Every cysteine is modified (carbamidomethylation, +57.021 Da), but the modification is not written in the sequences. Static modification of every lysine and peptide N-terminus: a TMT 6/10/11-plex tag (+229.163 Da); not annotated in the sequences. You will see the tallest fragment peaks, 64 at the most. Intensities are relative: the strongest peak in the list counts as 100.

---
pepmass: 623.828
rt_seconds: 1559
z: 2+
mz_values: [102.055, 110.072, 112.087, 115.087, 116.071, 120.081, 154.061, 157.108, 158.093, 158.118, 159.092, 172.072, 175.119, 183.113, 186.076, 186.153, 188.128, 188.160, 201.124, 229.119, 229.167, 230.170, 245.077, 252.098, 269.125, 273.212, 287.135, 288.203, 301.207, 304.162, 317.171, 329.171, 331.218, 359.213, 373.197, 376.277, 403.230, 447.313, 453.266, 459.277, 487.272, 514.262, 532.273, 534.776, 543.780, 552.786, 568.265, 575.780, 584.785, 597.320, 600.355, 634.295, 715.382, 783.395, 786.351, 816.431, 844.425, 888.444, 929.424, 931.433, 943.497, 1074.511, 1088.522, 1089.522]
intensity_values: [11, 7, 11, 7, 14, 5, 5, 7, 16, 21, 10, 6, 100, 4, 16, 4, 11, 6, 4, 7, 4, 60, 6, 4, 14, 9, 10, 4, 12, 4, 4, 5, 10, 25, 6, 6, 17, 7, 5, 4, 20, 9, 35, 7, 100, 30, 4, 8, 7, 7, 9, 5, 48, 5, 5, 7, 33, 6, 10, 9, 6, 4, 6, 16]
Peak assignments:
m/z 102.055: imm. E
m/z 112.087: imm. R-NH3
m/z 157.108: y1-H2O
m/z 158.093: y1-NH3
m/z 175.119: y1
m/z 230.170: tag ion
m/z 287.135: y2-NH3
m/z 304.162: y2
m/z 331.218: a1
m/z 359.213: b1
m/z 403.230: y3
m/z 459.277: a2
m/z 487.272: b2
m/z 514.262: y4-H2O
m/z 532.273: y4
m/z 600.355: b3
m/z 715.382: b4
m/z 816.431: a5
m/z 844.425: b5
m/z 888.444: y7
m/z 943.497: b6
Candidate peptides: {"EQLDEVER": "99%"}
Mods: only the fixed ones
Chemical formula: C49[13C]4H88N13[15N]O20
Bonds covered: 7 of 7
Protein: Intersectin-1 (Itsn1, Q9Z0R4)
Residues: 583-590
Organism: Mus musculus
Observed mass: 1245.641 Da
Residues the ladder does not order: none

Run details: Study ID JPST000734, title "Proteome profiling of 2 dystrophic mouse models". The sample under study is from Mus musculus. The sample: strain: C57BL/6 background; material: tibialis anterior muscle; health: mixed: healthy and Duchenne muscular dystrophy models; time: 80 weeks of age; multiplexed genotypes: wild type, mdx, mdx52 (3 mice each); fraction: IEF fraction 16. Proteolytic enzyme: trypsin. The instrument in this experiment was Q Exactive; ions were fragmented by HCD.